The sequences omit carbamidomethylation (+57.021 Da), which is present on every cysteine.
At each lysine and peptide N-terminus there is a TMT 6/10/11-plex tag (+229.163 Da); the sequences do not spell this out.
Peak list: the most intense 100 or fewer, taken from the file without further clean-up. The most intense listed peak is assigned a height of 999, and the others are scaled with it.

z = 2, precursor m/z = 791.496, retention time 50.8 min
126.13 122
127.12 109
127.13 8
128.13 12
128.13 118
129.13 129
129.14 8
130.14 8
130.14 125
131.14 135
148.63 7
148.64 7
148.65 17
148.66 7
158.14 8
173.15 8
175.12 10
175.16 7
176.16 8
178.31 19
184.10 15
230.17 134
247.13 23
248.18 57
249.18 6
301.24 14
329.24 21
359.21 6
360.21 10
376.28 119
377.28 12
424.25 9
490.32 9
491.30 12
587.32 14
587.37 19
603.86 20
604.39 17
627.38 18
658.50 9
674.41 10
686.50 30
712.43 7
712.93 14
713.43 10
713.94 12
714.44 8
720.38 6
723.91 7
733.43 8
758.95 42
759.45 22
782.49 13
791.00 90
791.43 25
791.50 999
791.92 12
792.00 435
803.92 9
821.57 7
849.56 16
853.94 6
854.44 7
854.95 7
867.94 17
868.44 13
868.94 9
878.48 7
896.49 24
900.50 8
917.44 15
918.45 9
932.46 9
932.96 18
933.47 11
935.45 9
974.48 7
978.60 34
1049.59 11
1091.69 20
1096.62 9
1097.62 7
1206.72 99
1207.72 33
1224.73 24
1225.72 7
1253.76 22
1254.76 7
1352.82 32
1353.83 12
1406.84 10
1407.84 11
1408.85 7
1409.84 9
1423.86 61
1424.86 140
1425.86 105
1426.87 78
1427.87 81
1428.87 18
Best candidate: VKYELDK (almost certain)
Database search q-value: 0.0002; Residues whose order the peaks leave open: none
Peaks accounted for: 126.13 reporter; 127.12 reporter; 127.13 reporter; 128.13 reporter; 128.13 reporter; 129.13 reporter; 129.14 reporter; 130.14 reporter; 130.14 reporter; 131.14 reporter; 230.17 tag ion; 301.24 a1+; 329.24 b1+; 376.28 y1+; 377.28 y1+ M+1; 491.30 y2+; 603.86 b6++; 604.39 y3+; 627.38 y6++; 658.50 a2+; 686.50 b2+; 733.43 y4+; 782.49 precursor-H2O++; 791.50 precursor++; 792.00 precursor++ M+1; 821.57 a3+; 849.56 b3+; 878.48 y5-H2O+; 896.49 y5+; 978.60 b4+; 1091.69 b5+; 1206.72 b6+; 1207.72 b6+ M+1; 1253.76 y6+; 1254.76 y6+ M+1

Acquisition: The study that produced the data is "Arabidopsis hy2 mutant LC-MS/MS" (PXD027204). Origin (species): Arabidopsis thaliana. The proteins underwent trypsin digestion. Fragmentation: HCD; instrument: Orbitrap Fusion Lumos.